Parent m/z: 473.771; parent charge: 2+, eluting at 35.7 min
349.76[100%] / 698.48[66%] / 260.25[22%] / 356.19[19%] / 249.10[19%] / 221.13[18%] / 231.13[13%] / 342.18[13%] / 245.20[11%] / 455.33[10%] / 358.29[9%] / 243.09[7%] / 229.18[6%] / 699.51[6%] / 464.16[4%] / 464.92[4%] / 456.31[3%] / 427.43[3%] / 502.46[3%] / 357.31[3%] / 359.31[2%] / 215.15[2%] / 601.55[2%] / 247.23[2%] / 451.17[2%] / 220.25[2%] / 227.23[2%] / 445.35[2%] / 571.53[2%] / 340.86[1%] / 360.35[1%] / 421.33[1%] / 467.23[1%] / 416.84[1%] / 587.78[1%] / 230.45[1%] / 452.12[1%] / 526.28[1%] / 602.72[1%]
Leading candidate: TFPVVRDL (confidence 0.98)
Mods: none
Molecular formula: C44H71N11O12
Intensity explained: 64%
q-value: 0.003
Neutral mass: 945.527 Da
Specificity: one end was not made by the enzyme
Residues whose order the peaks leave open: T1-F2, P3-V4, V5-L8
Marked peaks: 349.76 [y6++]; 698.48 [y6]; 249.10 [b2]; 221.13 [a2]; 231.13 [b2-H2O]; 229.18 [y2-H2O]; 699.51 [y6 iso1]; 427.43 [b4-H2O]; 502.46 [y4]

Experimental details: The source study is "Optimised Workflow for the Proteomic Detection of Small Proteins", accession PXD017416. Sample organism: Bacillus subtilis subsp. subtilis str. 168. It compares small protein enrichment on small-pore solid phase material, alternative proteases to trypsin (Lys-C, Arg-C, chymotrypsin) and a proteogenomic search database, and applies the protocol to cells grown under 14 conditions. Recorded for this sample: strain: 168 trp+; material: cells (intracellular proteins); extract: Lys-C digest; method: LTQ Orbitrap Elite, CID. Cleaved with trypsin. Precursors were fragmented using CID. Fragments were measured at unit resolution, so match them within 0.5 m/z.